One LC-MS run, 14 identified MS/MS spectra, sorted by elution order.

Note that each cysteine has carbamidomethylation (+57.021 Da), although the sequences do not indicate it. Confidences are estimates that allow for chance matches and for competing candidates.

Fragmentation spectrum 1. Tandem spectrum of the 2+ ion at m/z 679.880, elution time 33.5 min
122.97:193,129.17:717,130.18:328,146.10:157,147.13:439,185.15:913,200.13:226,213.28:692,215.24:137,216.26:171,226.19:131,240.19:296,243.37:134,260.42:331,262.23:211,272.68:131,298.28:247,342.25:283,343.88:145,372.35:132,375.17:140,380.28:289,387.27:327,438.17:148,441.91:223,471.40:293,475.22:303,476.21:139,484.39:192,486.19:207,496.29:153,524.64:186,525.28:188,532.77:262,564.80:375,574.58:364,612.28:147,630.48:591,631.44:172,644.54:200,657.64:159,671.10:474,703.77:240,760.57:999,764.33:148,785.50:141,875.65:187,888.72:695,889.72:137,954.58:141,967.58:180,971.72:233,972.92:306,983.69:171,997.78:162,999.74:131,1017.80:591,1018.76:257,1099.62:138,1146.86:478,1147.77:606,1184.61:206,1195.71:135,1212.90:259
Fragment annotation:
  129.17 y1-H2O
  147.13 y1
  185.15 a2
  213.28 b2
  243.37 y2-NH3
  260.42 y2
  342.25 b3
  471.40 b4
  475.22 y4
  574.58 y5
  630.48 y11(2+)
  671.10 parent-H2O(2+)
  703.77 y6
  760.57 y7
  785.50 b7
  888.72 y8
  889.72 y8 iso1
  967.58 b9-H2O
  999.74 y9-H2O
  1017.80 y9
  1018.76 y9 iso1
  1099.62 b10
  1146.86 y10
  1195.71 b11-NH3
  1212.90 b11
Peptide call: VLEEKGEVTNIK - 99%

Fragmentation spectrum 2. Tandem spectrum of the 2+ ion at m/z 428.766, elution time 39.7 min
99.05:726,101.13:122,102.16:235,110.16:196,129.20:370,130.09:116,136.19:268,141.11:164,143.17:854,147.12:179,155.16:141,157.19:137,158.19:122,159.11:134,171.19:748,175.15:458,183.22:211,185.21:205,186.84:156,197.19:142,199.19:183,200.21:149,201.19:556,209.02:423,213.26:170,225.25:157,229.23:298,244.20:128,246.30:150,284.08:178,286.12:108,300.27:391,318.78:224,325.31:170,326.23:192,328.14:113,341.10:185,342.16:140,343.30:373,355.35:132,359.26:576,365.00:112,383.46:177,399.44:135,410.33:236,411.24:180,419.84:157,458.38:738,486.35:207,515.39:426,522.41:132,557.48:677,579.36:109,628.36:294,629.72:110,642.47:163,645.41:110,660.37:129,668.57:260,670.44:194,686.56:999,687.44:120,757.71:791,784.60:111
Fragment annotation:
  143.17 a2
  157.19 y1-H2O
  171.19 b2
  175.15 y1
  229.23 y2-NH3
  246.30 y2
  300.27 b3
  359.26 y3
  419.84 parent-H2O(2+)
  458.38 y4
  557.48 y5
  686.56 y6
  687.44 y6 iso1
  757.71 y7
Peptide call: VAEVVLAR - 99%

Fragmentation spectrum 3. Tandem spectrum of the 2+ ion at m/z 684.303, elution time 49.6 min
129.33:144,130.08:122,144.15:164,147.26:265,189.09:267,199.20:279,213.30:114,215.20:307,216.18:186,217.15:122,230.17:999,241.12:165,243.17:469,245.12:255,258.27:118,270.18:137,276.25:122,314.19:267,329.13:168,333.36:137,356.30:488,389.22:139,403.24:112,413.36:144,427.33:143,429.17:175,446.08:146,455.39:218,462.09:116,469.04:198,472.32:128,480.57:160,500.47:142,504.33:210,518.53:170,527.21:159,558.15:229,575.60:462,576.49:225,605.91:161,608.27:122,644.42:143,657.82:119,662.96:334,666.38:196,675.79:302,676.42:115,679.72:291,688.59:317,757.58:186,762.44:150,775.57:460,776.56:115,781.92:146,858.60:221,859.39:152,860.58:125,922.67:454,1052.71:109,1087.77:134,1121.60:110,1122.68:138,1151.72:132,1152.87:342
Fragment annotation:
  129.33 y1-H2O
  147.26 y1
  189.09 a2
  199.20 b2-H2O
  258.27 y2-H2O
  276.25 y2
  314.19 b3-H2O
  389.22 y3
  429.17 b4-NH3
  462.09 y8(2+)
  504.33 y4
  575.60 y5
  576.49 y5 iso1
  675.79 parent-H2O(2+)
  688.59 y6
  757.58 y7-H2O
  775.57 y7
  776.56 y7 iso1
  922.67 y8
  1151.72 y10
Peptide call: DTDNM(+15.99)SLADIEK - 99%

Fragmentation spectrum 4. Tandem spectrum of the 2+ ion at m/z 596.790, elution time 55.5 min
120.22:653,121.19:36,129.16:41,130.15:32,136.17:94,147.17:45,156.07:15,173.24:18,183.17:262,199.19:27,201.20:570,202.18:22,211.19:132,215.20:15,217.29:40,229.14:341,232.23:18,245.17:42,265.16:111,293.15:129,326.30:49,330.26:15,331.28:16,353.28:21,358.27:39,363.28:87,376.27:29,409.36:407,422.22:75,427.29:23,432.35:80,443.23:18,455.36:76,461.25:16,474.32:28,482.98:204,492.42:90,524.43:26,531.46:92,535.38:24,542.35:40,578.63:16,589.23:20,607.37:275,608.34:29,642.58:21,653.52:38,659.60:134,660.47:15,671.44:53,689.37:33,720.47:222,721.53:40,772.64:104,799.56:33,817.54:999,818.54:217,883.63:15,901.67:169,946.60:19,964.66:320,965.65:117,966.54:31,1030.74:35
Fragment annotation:
  120.22 Imm-F
  129.16 y1-H2O
  147.17 y1
  201.20 a2
  211.19 b2-H2O
  229.14 b2
  358.27 b3-H2O
  363.28 y3
  376.27 b3
  409.36 y7(2+)
  455.36 b4-H2O
  474.32 y4-H2O
  482.98 y8(2+)
  492.42 y4
  607.37 y5
  608.34 y5 iso1
  720.47 y6
  721.53 y6 iso1
  799.56 y7-H2O
  817.54 y7
  818.54 y7 iso1
  946.60 y8-H2O
  964.66 y8
  965.65 y8 iso1
Peptide call: EVFPIDESEK - 99%

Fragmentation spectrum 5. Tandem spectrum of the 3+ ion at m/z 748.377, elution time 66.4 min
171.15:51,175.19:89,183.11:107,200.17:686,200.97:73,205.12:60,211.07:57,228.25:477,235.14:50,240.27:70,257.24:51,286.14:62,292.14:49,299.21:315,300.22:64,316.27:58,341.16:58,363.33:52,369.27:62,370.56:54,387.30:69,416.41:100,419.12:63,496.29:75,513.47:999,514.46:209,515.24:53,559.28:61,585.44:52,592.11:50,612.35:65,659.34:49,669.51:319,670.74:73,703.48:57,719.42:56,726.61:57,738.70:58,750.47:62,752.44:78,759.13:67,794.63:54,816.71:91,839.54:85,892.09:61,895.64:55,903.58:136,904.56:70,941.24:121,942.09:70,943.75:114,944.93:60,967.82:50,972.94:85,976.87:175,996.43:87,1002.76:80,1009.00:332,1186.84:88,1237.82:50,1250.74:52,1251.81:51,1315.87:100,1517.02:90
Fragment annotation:
  175.19 y1
  200.17 a2
  228.25 b2
  257.24 y4(2+)
  299.21 b3
  416.41 y3
  513.47 y4
  514.46 y4 iso1
  669.51 y6
  759.13 y13(2+)
  816.71 b15(2+) or y7
  903.58 y8
  904.56 y8 iso1
  972.94 y17(2+)
  1002.76 y9
  1250.74 y11
  1251.81 y11 iso1
  1517.02 y13
Peptide call: NLAVESIHETM(+15.99)VSM(+15.99)GVPLQR - 99%

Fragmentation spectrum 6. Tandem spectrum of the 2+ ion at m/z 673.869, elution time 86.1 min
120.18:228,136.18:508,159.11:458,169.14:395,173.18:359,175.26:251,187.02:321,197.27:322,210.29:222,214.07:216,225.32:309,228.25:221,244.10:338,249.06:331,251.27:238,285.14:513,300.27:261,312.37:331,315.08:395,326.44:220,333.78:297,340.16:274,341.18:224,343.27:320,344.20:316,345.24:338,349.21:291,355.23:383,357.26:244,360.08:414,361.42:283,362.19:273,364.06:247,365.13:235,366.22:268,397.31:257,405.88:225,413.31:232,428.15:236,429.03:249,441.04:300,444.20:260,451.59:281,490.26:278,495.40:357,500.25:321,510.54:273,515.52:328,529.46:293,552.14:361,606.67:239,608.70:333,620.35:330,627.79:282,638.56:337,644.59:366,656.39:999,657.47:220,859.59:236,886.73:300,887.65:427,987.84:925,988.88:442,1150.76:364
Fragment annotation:
  136.18 Imm-Y
  169.14 a2
  175.26 y1
  197.27 b2
  345.24 y3
  360.08 b3
  529.46 y5
  644.59 y6
  886.73 y8
  987.84 y9
  988.88 y9 iso1
  1150.76 y10
Peptide call: VPYTLEDLAAVR - 99%

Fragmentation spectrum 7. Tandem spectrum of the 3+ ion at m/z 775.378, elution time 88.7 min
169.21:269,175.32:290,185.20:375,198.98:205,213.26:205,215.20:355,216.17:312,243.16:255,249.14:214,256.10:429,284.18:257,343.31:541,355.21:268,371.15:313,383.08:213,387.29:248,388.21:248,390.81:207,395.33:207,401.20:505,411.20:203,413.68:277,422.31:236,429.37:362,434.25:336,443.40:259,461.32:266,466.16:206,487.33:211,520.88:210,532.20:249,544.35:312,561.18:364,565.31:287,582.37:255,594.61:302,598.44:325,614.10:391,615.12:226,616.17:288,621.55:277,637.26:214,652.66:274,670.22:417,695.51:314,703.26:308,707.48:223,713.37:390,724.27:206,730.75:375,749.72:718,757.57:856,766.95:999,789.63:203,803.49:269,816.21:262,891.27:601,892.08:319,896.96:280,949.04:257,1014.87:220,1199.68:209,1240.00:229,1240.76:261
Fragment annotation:
  185.20 a2
  213.26 b2
  343.31 y3
  411.20 b4-H2O
  429.37 b4
  544.35 b5
  565.31 y10(2+)
  594.61 y16(3+)
  598.44 y6
  614.10 y11(2+)
  670.22 y12(2+)
  695.51 y7
  749.72 y14(2+)
  891.27 y16(2+)
Peptide call: (-17.03)-QTTDDPWSALPDRYPPGTPVK - 99%

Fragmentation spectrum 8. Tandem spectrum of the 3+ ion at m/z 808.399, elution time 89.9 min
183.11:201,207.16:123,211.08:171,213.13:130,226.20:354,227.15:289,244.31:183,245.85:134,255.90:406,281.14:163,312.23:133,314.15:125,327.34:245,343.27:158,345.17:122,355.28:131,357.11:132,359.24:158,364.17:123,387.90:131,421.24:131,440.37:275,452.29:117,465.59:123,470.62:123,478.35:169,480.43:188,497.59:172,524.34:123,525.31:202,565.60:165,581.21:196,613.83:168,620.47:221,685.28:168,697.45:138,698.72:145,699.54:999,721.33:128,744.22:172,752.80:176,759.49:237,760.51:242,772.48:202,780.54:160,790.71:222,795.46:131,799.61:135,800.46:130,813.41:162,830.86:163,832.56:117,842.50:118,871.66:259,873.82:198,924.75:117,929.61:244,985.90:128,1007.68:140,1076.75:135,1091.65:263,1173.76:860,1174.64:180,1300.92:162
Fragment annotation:
  226.20 b2
  355.28 y3-H2O
  465.59 y8(2+)
  699.54 y12(2+)
  780.54 b8-H2O
  813.41 y14(2+)
  832.56 y7
  929.61 y8
  985.90 y18(2+)
  1007.68 b10-H2O
  1076.75 y9 or b20(2+)
  1173.76 y10
  1174.64 y10 iso1
Peptide call: QPDLGSLSINPQPFPTDQDTPR - 90%

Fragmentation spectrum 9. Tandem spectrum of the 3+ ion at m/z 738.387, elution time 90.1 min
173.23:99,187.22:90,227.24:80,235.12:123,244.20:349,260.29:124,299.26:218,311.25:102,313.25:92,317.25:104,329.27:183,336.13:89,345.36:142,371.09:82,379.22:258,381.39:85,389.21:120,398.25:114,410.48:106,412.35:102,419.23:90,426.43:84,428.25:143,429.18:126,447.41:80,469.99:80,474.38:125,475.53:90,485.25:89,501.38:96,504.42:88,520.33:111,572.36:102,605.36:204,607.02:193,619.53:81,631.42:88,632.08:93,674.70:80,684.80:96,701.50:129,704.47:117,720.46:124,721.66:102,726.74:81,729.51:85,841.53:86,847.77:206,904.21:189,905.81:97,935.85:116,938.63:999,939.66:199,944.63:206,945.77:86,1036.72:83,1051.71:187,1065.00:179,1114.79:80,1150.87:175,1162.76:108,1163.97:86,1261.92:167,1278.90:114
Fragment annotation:
  244.20 b3
  260.29 y2
  379.22 a4
  389.21 b4-H2O or y3
  469.99 y8(2+)
  504.42 y4
  520.33 b5
  605.36 y5
  704.47 y6
  841.53 y7
  847.77 y15(2+)
  904.21 y16(2+) or b17-H2O(2+)
  938.63 y8
  939.66 y8 iso1
  1051.71 y9
  1150.87 y10
  1162.76 b11
  1278.90 y11
Peptide call: AGDYLSQTVQVIPHVTDEIK - 99%

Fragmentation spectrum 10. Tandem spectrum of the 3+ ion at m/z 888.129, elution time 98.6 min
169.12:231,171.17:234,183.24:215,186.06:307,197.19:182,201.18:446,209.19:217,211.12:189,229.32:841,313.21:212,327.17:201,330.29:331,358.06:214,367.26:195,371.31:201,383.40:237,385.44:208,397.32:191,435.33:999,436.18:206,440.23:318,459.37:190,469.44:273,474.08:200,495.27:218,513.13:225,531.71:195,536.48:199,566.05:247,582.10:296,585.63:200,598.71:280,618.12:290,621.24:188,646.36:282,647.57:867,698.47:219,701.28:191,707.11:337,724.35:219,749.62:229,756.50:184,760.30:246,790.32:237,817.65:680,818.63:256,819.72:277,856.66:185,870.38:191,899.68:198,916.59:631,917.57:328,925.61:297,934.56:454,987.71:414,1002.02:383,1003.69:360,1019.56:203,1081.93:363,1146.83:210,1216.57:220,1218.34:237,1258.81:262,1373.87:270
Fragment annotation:
  201.18 a2
  229.32 b2
  330.29 a3
  435.33 y3
  436.18 y3 iso1
  469.44 b4-H2O
  513.13 b9(2+)
  646.36 b12(2+)
  647.57 y5
  817.65 y7
  818.63 y7 iso1
  899.68 y8-NH3
  916.59 y8
  917.57 y8 iso1
  987.71 y9
  1258.81 y12
Peptide call: EVEEVLTSHPAVLEAAAVGLPDPYR - 99%

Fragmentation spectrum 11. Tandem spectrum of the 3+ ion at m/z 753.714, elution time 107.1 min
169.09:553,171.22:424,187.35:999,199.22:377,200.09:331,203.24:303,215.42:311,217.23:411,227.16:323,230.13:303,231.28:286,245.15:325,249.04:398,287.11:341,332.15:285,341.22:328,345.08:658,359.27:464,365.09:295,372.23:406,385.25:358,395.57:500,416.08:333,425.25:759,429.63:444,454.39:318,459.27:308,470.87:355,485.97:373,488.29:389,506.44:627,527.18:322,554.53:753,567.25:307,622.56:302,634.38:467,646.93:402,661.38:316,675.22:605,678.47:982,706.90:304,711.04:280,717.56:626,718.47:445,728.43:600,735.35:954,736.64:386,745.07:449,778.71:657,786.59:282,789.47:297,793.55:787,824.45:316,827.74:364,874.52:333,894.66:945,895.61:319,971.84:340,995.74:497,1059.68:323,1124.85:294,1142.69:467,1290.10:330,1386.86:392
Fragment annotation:
  171.22 a2
  199.22 b2
  678.47 y6
  793.55 y7
  894.66 y8
  895.61 y8 iso1
  995.74 y9
  1142.69 y10
  1386.86 y12
Peptide call: VVIFGGGNGAPFFTTDTTSTLR at M+1 - 90%

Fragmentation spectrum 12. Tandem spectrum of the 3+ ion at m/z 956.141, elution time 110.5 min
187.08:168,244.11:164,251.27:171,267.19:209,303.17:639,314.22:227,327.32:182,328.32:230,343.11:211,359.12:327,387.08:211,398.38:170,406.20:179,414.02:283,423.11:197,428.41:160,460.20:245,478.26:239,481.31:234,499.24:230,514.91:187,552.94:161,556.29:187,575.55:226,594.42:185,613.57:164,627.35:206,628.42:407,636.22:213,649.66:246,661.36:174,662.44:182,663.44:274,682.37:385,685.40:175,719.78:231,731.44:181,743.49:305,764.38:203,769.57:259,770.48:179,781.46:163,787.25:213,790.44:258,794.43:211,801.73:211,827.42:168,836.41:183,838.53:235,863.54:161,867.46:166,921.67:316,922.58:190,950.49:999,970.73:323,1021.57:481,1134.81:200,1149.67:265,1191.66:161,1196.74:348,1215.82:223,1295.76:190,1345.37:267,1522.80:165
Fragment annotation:
  303.17 y2
  478.26 b5-H2O
  662.44 b7-H2O
  663.44 y6
  764.38 y7
  790.44 b8-H2O
  921.67 b9
  922.58 b9 iso1
  950.49 y9
  1021.57 y10
  1522.80 y15
Peptide call: SSGYTLAQLGPVVATGETIADATSGTDQR - 90%

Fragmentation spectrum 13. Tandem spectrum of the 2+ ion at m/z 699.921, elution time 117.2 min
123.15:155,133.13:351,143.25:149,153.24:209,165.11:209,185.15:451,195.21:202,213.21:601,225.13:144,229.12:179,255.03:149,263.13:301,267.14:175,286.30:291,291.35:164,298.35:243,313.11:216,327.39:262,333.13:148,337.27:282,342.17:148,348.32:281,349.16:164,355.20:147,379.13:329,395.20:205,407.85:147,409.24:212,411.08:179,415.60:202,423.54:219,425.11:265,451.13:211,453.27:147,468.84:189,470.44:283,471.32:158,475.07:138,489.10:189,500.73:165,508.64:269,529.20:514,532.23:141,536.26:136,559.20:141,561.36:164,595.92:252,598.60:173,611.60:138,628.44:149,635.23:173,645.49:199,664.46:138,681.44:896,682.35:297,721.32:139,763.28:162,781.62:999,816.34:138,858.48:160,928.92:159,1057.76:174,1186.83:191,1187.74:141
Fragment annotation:
  185.15 a2
  195.21 b2-H2O
  213.21 b2
  342.17 b3
  453.27 b4-H2O
  529.20 y9(2+)
  781.62 y7
  1057.76 y9
  1186.83 y10
  1187.74 y10 iso1
Peptide call: VLEEFPLALLVR - 90%

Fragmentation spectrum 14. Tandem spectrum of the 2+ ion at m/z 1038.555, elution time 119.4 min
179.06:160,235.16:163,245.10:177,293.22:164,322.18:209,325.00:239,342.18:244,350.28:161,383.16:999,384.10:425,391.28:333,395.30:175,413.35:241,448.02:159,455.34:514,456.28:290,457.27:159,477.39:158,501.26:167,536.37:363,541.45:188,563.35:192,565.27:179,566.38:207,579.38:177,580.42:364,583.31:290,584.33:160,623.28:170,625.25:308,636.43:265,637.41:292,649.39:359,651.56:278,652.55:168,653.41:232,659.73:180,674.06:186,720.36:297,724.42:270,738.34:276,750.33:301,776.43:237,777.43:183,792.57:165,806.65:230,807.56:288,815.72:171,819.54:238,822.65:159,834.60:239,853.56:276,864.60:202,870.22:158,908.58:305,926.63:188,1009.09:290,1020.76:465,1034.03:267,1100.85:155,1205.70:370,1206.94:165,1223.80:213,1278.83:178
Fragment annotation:
  322.18 b3
  536.37 b5
  625.25 y8-H2O
  637.41 b6
  720.36 b7-H2O
  738.34 b7
  853.56 y10
  908.58 b9-H2O
  926.63 b9
  1205.70 b12-H2O
  1223.80 b12
Peptide call: SAYLTTTMGPSIPLALGGAALA - 90%

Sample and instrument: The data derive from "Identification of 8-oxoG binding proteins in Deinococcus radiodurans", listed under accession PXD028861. The sample originates from Deinococcus radiodurans R1 = ATCC 13939 = DSM 20539. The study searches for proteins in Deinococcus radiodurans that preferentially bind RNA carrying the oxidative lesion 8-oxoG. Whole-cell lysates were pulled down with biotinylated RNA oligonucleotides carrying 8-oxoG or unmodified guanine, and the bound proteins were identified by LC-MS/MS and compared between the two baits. Sample details: strain: R1 (ATCC 13939); material: whole-cell lysate; genotype: wild type; treatment: 8-oxoG-modified RNA bait; medium: TGY; time: harvested at OD600 0.8; extract: RNA affinity pull-down eluate. Digestion was done with trypsin. Dissociation method: HCD. Expect fragment mass errors of up to 0.5 m/z.